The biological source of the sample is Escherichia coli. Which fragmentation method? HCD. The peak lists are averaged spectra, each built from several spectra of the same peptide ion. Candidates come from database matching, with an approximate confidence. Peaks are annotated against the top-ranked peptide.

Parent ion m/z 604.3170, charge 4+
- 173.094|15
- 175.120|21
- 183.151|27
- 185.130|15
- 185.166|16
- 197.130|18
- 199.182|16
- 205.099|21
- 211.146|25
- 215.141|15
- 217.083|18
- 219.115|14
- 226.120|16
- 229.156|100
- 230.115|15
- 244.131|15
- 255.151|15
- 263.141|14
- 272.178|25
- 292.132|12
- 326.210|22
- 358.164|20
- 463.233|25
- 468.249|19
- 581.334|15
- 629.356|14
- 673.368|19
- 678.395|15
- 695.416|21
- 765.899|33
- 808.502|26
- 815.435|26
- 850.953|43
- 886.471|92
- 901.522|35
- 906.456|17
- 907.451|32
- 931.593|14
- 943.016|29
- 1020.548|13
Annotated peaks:
m/z 175.12: y1
m/z 765.90: y12++
m/z 815.44: y13++
m/z 850.95: y14++
m/z 886.47: y15++
m/z 943.02: y16++
m/z 173.09: b2
m/z 358.16: int. DEL
Peptide matches: {"ATDELIAAVTAHWREDFTVLR": 0.90}
Modified residues: none
Intensity explained: 29%
Cleavages seen: 7 of 20
Source protein: Stress response kinase A (srkA, P0C0K3)
Organism: Escherichia coli
Order taken from the database: A1-T2, D3-L5, T10-L20